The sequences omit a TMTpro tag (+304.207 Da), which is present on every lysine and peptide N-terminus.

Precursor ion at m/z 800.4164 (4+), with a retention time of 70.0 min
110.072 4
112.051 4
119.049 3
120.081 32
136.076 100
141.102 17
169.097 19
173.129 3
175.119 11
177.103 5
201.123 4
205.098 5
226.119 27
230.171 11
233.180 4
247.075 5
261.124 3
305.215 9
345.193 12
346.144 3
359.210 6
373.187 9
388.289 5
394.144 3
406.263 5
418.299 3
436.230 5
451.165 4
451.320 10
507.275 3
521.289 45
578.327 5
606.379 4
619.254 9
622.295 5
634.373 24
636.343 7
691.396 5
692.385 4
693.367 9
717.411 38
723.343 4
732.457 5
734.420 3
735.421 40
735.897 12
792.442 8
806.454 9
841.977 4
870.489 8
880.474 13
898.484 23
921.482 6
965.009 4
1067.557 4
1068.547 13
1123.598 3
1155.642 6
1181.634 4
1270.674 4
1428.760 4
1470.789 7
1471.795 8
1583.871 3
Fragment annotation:
120.081,imm(F)
136.076,imm(Y)
141.102,internal PA-CO
169.097,internal PA
173.129,internal IS-CO
175.119,y1
177.103,internal GF-CO
201.123,internal IS
205.098,internal GF
226.119,internal PAG
247.075,internal MD
261.124,internal YP
305.215,cleaved tag
346.144,internal MDV
373.187,internal PAGF
394.144,internal FMD
406.263,b1
436.230,y3
451.165,internal GFMD
521.289,b2
578.327,y7²⁺
606.379,a3
619.254,internal PAGFMD
622.295,y5
634.373,b3
692.385,y9²⁺
717.411,b4-H2O
723.343,y6
735.421,b4
735.897,y10²⁺
792.442,y11²⁺
841.977,y12²⁺
870.489,a5
880.474,b5-H2O
898.484,b5
965.009,y14²⁺
1123.598,b8
1155.642,y7
1270.674,b9
1470.789,y10
1471.795,y10+i
1583.871,y11
Potential peptides:
1) TDITYPAGFMDVISIDKTGENFR, 99%
PTMs: only the fixed ones
Monoisotopic mass: 3197.6564 Da
Intensity explained: 80%
Protein's organism: Homo sapiens
Measured neutral mass: 3197.636 Da

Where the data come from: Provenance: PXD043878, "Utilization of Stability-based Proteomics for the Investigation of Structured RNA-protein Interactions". The sample analysed here came from Homo sapiens. enzyme=trypsin. Setup: Orbitrap Exploris 480, HCD.